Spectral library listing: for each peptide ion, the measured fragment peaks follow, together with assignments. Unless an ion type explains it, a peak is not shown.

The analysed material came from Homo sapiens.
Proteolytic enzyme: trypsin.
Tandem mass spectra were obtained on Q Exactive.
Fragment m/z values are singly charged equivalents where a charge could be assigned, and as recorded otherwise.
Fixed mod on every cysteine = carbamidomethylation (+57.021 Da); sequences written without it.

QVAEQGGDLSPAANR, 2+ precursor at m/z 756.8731
<pre>
1. 101.071 <9> (a1)
2. 102.055 <11> (E immonium)
3. 175.118 <13> (y1)
4. 200.139 <55> (a2)
5. 201.086 <24> (int. AE)
6. 210.123 <16> (b2-H2O)
7. 228.133 <25> (b2)
8. 240.096 <7> (int. EQ-H2O)
9. 258.107 <6> (int. EQ)
10. 281.160 <10> (b3-H2O)
11. 282.142 <15> (b3-NH3)
12. 289.161 <8> (y2)
13. 299.170 <17> (b3)
14. 329.144 <8> (int. AEQ)
15. 360.199 <6> (y3)
16. 410.201 <11> (b4-H2O)
17. 411.185 <7> (b4-NH3)
18. 511.259 <14> (y5-NH3)
19. 528.286 <60> (y5)
20. 538.258 <6> (b5-H2O)
21. 615.318 <39> (y6)
22. 728.401 <56> (y7)
23. 767.327 <5> (b8-H2O)
24. 843.426 <10> (y8)
25. 900.448 <27> (y9)
26. 957.471 <100> (y10)
27. 1067.523 <6> (y11-H2O)
28. 1068.506 <26> (y11-NH3)
29. 1085.528 <37> (y11)
30. 1196.559 <9> (y12-H2O)
31. 1214.572 <33> (y12)
32. 1285.610 <77> (y13)
</pre>
P(correct): 99%

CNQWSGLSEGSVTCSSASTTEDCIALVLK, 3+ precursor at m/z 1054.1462
<pre>
1. 101.071 <14> (Q immonium)
2. 129.102 <28> (y1-H2O)
3. 133.043 <29> (a1)
4. 147.112 <48> (y1)
5. 213.158 <9> (int. LV)
6. 260.197 <81> (y2)
7. 262.085 <12> (int. TC)
8. 275.079 <43> (b2)
9. 359.264 <45> (y3)
10. 403.137 <100> (b3)
11. 472.350 <16> (y4)
12. 543.383 <36> (y5)
13. 589.216 <44> (b4)
14. 676.248 <14> (b5)
15. 816.500 <15> (y7)
16. 829.334 <12> (b7-NH3)
17. 846.354 <47> (b7)
18. 931.521 <31> (y8)
19. 1060.562 <33> (y9)
20. 1161.611 <78> (y10)
21. 1188.457 <13> (b11-H2O)
22. 1262.646 <16> (y11)
23. 1287.541 <9> (b12-H2O)
24. 1349.691 <52> (y12)
</pre>
P(correct): 99%

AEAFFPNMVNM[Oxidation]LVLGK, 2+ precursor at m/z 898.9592
<pre>
1. 120.081 <60> (F immonium)
2. 129.101 <9> (y1-H2O)
3. 130.086 <9> (y1-NH3)
4. 147.113 <12> (y1)
5. 173.091 <14> (a2)
6. 186.123 <14> (y2-H2O)
7. 191.117 <16> (int. AF-CO)
8. 201.086 <77> (b2)
9. 204.134 <15> (y2)
10. 212.103 <11> (int. PN)
11. 219.112 <29> (int. AF)
12. 272.123 <100> (b3)
13. 317.216 <26> (y3)
14. 343.142 <27> (int. PNM)
15. 348.154 <16> (int. EAF)
16. 366.181 <16> (int. AFF)
17. 391.196 <28> (a4)
18. 419.192 <14> (b4)
19. 616.327 <11> (y11++)
20. 790.438 <8> (y7)
21. 1167.651 <79> (y11-CH4SO)
22. 1231.640 <33> (y11)
</pre>
P(correct): 90%
Next best: AEAFFPNM[Oxidation]VNMLVLGK (5%)